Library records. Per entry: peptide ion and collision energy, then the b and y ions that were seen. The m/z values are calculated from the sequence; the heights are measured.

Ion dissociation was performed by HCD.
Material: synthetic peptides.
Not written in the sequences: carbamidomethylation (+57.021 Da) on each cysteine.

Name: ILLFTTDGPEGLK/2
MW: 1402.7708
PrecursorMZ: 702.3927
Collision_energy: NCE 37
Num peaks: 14
147.113 8 y(1)
227.175 100 b(2)
260.197 2 y(2)
317.218 18 y(3)
340.259 10 b(3)
446.261 2 y(4)
543.314 18 y(5)
600.335 67 y(6)
715.362 18 y(7)
816.410 23 y(8)
917.457 40 y(9)
1064.526 33 y(10)
1177.610 17 y(11)
1290.694 3 y(12)

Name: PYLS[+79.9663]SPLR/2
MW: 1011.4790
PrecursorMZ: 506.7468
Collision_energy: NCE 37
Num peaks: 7
175.119 100 y(1)
261.123 68 b(2)
288.203 5 y(2)
374.207 9 b(3)
385.256 32 y(3)
472.288 39 y(4)
752.370 8 y(6)

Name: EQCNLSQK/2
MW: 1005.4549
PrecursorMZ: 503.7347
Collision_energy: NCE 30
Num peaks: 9
147.113 35 y(1)
258.108 9 b(2)
275.171 10 y(2)
362.203 70 y(3)
375.184 9 y(6)++
439.213 6 y(7)++
475.287 26 y(4)
589.330 36 y(5)
749.361 100 y(6)

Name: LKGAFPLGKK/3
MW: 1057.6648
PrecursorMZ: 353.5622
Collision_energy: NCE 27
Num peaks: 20
147.113 23 y(1)
166.618 1 y(3)++
242.186 5 b(2)
259.160 2 b(5)++
271.687 57 y(5)++
275.208 8 y(2)
299.208 6 b(3)
307.687 11 b(6)++
332.229 66 y(3)
345.221 16 y(6)++
370.245 7 b(4)
409.250 23 y(8)++
445.313 63 y(4)
473.298 27 y(9)++
517.313 50 b(5)
542.366 100 y(5)
614.366 10 b(6)
689.434 13 y(6)
760.472 2 y(7)
817.493 11 y(8)

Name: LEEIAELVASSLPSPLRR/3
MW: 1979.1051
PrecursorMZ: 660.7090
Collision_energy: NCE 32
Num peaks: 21
175.119 7 y(1)
243.134 47 b(2)
363.224 2 y(6)++
372.177 27 b(3)
419.767 1 y(7)++
463.283 1 y(8)++
485.261 3 b(4)
506.799 3 y(9)++
542.317 13 y(10)++
556.298 2 b(5)
591.851 19 y(11)++
648.393 26 y(12)++
685.340 2 b(6)
712.915 38 y(13)++
725.442 5 y(6)
748.433 95 y(14)++
804.975 43 y(15)++
869.497 100 y(16)++
934.018 27 y(17)++
1012.590 1 y(9)
1083.627 2 y(10)

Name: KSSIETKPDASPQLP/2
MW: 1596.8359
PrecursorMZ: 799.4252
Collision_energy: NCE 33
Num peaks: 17
116.071 54 y(1)
216.134 13 b(2)
229.155 35 y(2)
416.250 12 b(4)
454.266 22 y(4)
545.293 22 b(5)
572.796 18 b(11)++
621.322 22 b(12)++
646.341 21 b(6)
685.352 100 b(13)++
735.378 14 y(14)++
741.894 32 b(14)++
774.436 49 b(7)
986.515 15 b(9)
1057.552 13 b(10)
1144.584 42 b(11)
1369.696 9 b(13)

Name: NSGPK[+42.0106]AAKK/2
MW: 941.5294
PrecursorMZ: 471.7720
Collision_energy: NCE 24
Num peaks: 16
147.113 23 y(1)
202.082 54 b(2)
259.104 9 b(3)
275.208 4 y(2)
342.724 14 y(6)++
346.245 3 y(3)
371.235 67 y(7)++
414.751 100 y(8)++
417.282 8 y(4)
587.388 2 y(5)
597.299 3 b(6)
668.336 2 b(7)
684.440 41 y(6)
741.462 89 y(7)
796.431 4 b(8)
828.494 12 y(8)